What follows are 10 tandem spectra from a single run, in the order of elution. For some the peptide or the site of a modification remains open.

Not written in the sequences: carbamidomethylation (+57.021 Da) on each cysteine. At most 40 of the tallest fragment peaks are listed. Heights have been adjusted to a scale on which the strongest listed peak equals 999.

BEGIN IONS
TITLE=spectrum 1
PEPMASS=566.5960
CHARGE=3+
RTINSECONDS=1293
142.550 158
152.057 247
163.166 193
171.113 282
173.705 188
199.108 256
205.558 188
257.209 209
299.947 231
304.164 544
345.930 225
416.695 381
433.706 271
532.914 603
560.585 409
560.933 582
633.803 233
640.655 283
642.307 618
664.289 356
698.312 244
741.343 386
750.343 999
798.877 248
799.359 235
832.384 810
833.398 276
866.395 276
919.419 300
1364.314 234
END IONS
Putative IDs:
- TPSQ[+0.9840]GGLHSPAGSTDER: 80%
Ions assigned:
750.34: y15++
832.38: y8
642.31: b7
532.91: y16+++
304.16: y2
560.59: parent-H2O+++
741.34: y15-H2O++
416.70: y8++
664.29: y6
919.42: y9
171.11: a2
866.40: b9
433.71: b9++
199.11: b2
798.88: y16++
698.31: y14-NH3++

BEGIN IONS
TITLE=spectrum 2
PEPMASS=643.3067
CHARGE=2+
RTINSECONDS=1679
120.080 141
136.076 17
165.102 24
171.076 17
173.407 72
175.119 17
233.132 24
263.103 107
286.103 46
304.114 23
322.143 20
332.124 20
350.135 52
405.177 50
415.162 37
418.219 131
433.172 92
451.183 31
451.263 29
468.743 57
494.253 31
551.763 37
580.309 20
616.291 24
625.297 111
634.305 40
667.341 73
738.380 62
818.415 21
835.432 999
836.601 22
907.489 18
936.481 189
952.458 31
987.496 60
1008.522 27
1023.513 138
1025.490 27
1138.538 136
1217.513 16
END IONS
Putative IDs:
- FN[+0.9840]STPASEIYR: 99%
Matched intensity: 79%
Ions assigned:
835.43: y7
936.48: y8
120.08: immonium F
1023.51: y9
1138.54: y10
418.22: y7++
263.10: b2
433.17: b4-H2O
667.34: y5
738.38: y6
468.74: y8++
350.14: b3
286.10: N[+0.9840]ST-H2O internal
634.31: parent-H2O++
451.18: b4
451.26: y3
304.11: N[+0.9840]ST internal
322.14: a3
580.31: y4
332.12: b3-H2O
136.08: immonium Y
175.12: y1

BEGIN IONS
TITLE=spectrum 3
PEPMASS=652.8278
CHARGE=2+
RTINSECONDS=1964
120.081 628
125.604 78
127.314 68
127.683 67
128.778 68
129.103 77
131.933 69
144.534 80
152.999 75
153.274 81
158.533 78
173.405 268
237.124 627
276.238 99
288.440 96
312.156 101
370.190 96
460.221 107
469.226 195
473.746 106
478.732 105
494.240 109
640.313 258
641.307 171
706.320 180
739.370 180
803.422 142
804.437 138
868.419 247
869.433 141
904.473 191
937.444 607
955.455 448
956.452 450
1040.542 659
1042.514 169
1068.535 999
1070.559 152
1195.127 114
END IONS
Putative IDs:
- ERPEQVESIFA: 99%
Matched intensity: 65%
Ions assigned:
1068.54: b9
1040.54: a9
120.08: immonium F
237.12: y2
937.44: b8-H2O
956.45: b8 isotope
955.46: b8
640.31: b5
868.42: b7
469.23: b8-H2O++
739.37: b6
494.24: b4-H2O
370.19: b6++

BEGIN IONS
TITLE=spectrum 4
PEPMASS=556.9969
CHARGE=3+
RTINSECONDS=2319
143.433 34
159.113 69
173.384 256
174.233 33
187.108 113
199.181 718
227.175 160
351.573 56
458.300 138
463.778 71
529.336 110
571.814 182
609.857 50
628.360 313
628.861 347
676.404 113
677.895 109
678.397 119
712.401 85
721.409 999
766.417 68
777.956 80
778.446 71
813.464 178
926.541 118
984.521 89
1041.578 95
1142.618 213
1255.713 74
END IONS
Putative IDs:
- LISVITDIHFAPTLK as its M+1 isotope: 99%
Matched intensity: 87%
Ions assigned:
721.41: y13++
199.18: a2
628.86: y11++ isotope
628.36: y11++
1142.62: y10
571.81: y10++
813.46: y7
227.18: b2
458.30: y4
678.40: y12++ isotope
926.54: y8
676.40: y6
187.11: SV internal
529.34: y5
677.90: y12++
1041.58: y9
712.40: y13-H2O++
777.96: y14++
1255.71: y11
463.78: y8++
159.11: SV-CO internal

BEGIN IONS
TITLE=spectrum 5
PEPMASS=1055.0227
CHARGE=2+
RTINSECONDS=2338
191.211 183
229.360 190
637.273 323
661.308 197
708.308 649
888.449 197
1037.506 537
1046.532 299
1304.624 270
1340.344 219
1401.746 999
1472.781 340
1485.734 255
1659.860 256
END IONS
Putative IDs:
- GHGAGAGEAPATVLN[+0.9840]DIMTVAR: 55%
Ions assigned:
1401.75: y13
708.31: b9
1472.78: y14
637.27: b8
1304.62: b15

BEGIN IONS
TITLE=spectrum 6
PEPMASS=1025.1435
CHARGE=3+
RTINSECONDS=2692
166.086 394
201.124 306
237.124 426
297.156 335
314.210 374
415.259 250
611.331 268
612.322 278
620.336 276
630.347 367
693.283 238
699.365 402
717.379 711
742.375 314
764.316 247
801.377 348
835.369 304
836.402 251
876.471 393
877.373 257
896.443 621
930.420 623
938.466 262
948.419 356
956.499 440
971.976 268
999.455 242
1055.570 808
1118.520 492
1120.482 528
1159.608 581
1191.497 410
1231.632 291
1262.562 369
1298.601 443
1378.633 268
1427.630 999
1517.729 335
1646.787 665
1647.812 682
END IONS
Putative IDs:
- SLITSGASPAAVTTMEEPQAMSTFNAGDAAF: 90%
Matched intensity: 41%
Ions assigned:
1427.63: y14
1055.57: b12
717.38: b8
1646.79: b17
956.50: b11
237.12: y2
699.37: b8-H2O
166.09: y1
314.21: b3
630.35: b7
297.16: PQA internal
1517.73: b16
201.12: b2
415.26: b4

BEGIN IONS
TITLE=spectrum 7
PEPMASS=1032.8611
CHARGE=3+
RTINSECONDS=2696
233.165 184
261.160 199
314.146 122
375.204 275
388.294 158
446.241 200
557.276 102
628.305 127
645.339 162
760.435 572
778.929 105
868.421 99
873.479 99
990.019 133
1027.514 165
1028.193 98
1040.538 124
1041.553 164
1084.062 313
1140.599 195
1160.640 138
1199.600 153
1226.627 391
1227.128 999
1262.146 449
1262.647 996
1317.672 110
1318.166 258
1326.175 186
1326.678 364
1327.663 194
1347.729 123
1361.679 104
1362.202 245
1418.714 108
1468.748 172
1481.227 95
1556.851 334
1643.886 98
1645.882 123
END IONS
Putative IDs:
- FLNAQAGDLSTYATSPIWSVVDGPW[+31.9898]KLK: 85%
Matched intensity: 80%
Ions assigned:
1227.13: y22++ isotope
1262.65: y23++ isotope
760.44: y6
1262.15: y23++
1226.63: y22++
1326.68: y24++ isotope
1556.85: y13
1084.06: y19++
375.20: b3
1318.17: y24-NH3++ isotope
446.24: b4
261.16: b2
1140.60: y20++
1326.18: y24++
233.17: a2
645.34: b6
388.29: y3
1160.64: y10
990.02: y17++
628.31: b6-NH3
1040.54: y18++
314.15: NAQ internal
1317.67: y24-NH3++
1418.71: y26++
778.93: y13++
557.28: b5-NH3
1643.89: y14

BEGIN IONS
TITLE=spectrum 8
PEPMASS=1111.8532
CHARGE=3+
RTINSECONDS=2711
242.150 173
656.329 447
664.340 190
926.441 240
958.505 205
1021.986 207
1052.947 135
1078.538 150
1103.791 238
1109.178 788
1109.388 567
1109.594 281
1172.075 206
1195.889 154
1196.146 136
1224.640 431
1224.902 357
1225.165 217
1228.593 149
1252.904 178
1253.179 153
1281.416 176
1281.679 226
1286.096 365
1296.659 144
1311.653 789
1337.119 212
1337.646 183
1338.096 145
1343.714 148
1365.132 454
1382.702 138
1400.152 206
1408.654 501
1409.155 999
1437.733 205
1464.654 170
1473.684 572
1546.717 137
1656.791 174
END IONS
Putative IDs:
- AGIFESGTN[+0.9840]NWIAAMLNCAPGTTSCPSHLVR: 80%
- AGIFESGTNN[+0.9840]WIAAMLNCAPGTTSCPSHLVR: 5%
The peaks do not settle the modification site.
Ions assigned for the leading candidate:
1409.16: y26++ isotope
1311.65: y12
1408.65: y26++
1365.13: y25++
656.33: y12++
1286.10: y23++
1021.99: y19++
1400.15: y26-NH3++
1656.79: y15
242.15: b3
1464.65: y27-NH3++
1078.54: y20++
1228.59: y22++
1382.70: y13
1546.72: y28++

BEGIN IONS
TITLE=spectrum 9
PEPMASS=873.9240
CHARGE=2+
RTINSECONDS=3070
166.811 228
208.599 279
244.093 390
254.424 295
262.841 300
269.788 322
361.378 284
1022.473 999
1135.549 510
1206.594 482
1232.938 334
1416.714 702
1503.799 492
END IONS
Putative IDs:
- DQSPLALFYN[+0.9840]TAMFK: 80%
Ions assigned:
1022.47: y8
1416.71: y12
1135.55: y9
1206.59: y10
244.09: b2

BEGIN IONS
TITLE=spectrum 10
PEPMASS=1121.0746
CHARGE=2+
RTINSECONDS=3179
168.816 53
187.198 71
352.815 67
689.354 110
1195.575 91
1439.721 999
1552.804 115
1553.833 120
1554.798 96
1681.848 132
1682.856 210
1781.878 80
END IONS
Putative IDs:
- LAQ[+0.9840]FVELPFTSASAEFN[+0.9840]VLR: 55%
Ions assigned:
1439.72: y13
1682.86: y15 isotope
1681.85: y15
1552.80: y14
689.35: b6

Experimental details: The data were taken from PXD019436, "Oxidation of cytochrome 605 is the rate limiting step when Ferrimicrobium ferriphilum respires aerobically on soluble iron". The sample was taken from Ferrimicrobium acidiphilum DSM 19497. Conditions of this sample: strain: DSM 19497; material: cells. Digestion protease: trypsin. The mass spectrometer used was Orbitrap Fusion, with HCD as the fragmentation method.